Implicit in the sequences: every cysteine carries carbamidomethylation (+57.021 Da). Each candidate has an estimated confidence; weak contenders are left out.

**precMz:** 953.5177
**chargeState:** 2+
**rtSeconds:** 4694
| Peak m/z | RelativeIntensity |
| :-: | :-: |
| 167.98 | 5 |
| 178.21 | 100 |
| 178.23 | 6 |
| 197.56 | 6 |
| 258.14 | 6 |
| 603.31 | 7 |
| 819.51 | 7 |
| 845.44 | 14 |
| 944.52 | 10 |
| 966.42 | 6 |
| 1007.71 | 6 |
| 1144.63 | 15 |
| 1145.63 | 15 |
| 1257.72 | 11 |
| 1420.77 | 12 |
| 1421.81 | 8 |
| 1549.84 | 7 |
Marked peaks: 603.31: y(6), 845.44: y(7), 944.52: y(8), 1144.63: y(10), 1257.72: y(11), 1420.77: y(12), 1549.84: y(13), 258.14: b(3), 1145.63: y(10) isotope
Putative peptide: SGIVEYLSLVK(+114.04)GGQDVK 0.99
Mods: a diglycine remnant of ubiquitin on K11
Chemical formula: C84H140N22O28
Theoretical neutral mass: 1905.0207 Da
Matched intensity: 40%
Backbone bonds with an ion: 8 of 16
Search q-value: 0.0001
Protein: DNA primase small subunit (PRIM1, P49642)
Protein positions: 183-199
Protein's organism: Homo sapiens
Observed mass: 1905.021 Da
Residues whose order the peaks leave open: S1-I3, S8-L9, G12-K17

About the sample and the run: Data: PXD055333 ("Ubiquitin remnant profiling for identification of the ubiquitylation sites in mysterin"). The sample originates from Homo sapiens. Sample details: strain: HEK293T; material: cells; genotype: mysterin RING finger and RZ finger mutant (H4014N/H4509A) overexpression; extract: K-ε-GG ubiquitin remnant peptide enrichment. Proteins were cut into peptides with trypsin. Acquisition details: instrument Orbitrap Fusion Lumos, fragmentation HCD.